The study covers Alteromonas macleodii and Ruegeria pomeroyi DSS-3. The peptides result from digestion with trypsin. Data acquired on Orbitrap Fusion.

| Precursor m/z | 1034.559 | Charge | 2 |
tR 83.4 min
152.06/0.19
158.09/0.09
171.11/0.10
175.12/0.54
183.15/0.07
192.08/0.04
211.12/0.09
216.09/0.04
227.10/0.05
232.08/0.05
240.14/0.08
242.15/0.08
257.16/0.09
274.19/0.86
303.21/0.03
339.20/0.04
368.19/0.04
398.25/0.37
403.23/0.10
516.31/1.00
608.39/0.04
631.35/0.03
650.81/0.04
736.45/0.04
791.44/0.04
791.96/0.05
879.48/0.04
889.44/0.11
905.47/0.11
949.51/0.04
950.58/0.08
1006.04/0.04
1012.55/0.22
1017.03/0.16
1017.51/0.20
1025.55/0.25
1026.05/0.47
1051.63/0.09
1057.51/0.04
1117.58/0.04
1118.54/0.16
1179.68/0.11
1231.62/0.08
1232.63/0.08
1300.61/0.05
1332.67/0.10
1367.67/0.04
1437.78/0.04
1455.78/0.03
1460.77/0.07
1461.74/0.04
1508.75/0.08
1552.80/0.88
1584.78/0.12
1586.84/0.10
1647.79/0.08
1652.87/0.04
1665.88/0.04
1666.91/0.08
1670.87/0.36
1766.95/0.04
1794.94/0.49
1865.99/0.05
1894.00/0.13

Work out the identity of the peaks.
y1-NH3 = 158.09 | b2 = 171.11 | y1 = 175.12 | b3 = 242.15 | y2-NH3 = 257.16 | y2 = 274.19 | internal PIQ = 339.20 | b4 = 398.25 | y3 = 403.23 | y4 = 516.31 | b6 = 608.39 | y5 = 631.35 | b7 = 736.45 | y8 = 889.44 | y17-NH3++ = 905.47 | y18++ = 949.51 | b9 = 950.58 | y19++ = 1006.04 | y10 = 1017.51 | p-H2O++ = 1025.55 | p-NH3++ = 1026.05 | b10 = 1051.63 | y11 = 1118.54 | b12 = 1179.68 | y12 = 1231.62 | y12 isotope = 1232.63 | y13 = 1332.67 | b15 = 1437.78 | b16 = 1552.80 | y16-H2O = 1652.87 | b17 = 1665.88 | y16 = 1670.87 | a18 = 1766.95 | b18 = 1794.94 | b19 = 1894.00

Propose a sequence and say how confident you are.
{"GLARPIQTLTGAGSNDIEVR": "99%"}

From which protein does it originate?
Protein translocase subunit SecD (secD, Q5LR11, Ruegeria pomeroyi), residues 143 to 162.

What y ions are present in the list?
y1, y2, y3, y4, y5, y8, y10, y11, y12, y13, y16, y18 and y19.